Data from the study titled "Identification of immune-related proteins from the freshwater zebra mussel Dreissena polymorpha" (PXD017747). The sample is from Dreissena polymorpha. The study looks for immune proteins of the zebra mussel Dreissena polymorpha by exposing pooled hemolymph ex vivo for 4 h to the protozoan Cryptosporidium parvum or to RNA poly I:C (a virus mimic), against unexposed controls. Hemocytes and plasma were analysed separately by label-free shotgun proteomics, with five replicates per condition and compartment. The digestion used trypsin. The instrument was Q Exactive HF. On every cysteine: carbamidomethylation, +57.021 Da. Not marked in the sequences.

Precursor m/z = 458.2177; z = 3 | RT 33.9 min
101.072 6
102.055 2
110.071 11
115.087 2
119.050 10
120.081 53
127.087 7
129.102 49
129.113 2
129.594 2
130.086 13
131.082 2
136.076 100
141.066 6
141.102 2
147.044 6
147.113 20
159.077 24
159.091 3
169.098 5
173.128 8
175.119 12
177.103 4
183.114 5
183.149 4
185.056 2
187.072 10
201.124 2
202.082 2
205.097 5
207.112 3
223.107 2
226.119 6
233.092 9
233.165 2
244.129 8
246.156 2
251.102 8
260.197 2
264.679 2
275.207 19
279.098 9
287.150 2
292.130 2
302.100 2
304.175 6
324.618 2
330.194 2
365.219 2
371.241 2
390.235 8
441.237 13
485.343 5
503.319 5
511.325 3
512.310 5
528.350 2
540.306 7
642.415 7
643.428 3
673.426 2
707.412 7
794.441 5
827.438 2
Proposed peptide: YDADNSGFLDKK, 0.99
Mods: none
Calculated monoisotopic mass: 1371.6307 Da
Precursor error: +0.4 ppm
Backbone bonds with an ion: 7 of 11
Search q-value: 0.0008
Observed mass: 1371.631 Da
Ion assignments: 147.113 (y1), 275.207 (y2), 390.235 (y3), 503.319 (y4), 707.412 (y6), 794.441 (y7), 279.098 (b2), 129.102 (y1-H2O), 130.086 (y1-NH3), 129.594 (y2-NH3++), 251.102 (a2), 159.077 (DA-CO internal), 177.103 (GF-CO internal), 187.072 (DA internal), 202.082 (NS internal), 205.097 (GF internal), 244.129 (DK internal), 292.130 (SGF internal), 302.100 (DAD internal), 120.081 (Imm-F), 136.076 (Imm-Y)